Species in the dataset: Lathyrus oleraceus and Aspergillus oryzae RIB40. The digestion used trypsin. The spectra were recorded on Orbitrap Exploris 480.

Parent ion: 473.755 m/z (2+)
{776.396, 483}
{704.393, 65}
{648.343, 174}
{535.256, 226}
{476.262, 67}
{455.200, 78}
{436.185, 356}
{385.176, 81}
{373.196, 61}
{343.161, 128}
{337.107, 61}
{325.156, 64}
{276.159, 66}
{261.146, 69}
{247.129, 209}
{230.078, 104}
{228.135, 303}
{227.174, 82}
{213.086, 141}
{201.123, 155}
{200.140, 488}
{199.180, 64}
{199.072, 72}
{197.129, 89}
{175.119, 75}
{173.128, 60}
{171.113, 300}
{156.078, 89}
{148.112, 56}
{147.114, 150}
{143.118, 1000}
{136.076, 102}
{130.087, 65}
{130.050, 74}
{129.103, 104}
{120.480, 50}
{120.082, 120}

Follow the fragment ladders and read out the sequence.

A neutral mass of 945.495 Da follows from the precursor at m/z 473.755 with charge 2+.

The y series goes from the C-terminus, and its starting value is water plus a proton (19.018):
y1 147.114: +128.096 = K
y2 276.159: +129.045 = E
y3 436.185: +160.026 = C(+57.02)
y4 535.256: +99.071 = V
y5 648.343: +113.087 = L/I
y? 776.396: +128.053 = a mass that would fit Q, or A + G
From the last y ion to the intact peptide (MH+): 170.11 = a mass that would fit A + V, or G + L/I

Start at 1.007 (a proton) and follow the b series from the N-terminus:
b2 171.113: +170.106 = a mass that would fit A + V, or G + L/I
b3 228.135: +57.022 = G

The complement of y 648.343 lies 71.03 from b 228.135: A

Sequence with mass gaps: <170.106>GALVC(cam)EK. L stands for leucine or isoleucine, which have the same mass.

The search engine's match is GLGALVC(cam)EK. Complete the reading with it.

GL weighs 170.106, for the gap of 170.106.
Whole peptide: calculated 945.495 Da, measured 945.495.

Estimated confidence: firm
Ions assigned: 129.10 y1-18, 130.09 y1-17, 143.12 a2, 147.11 y1, 171.11 b2, 200.14 a3, 228.14 b3, 276.16 y2, 436.19 y3, 535.26 y4, 648.34 y5, 776.40 y7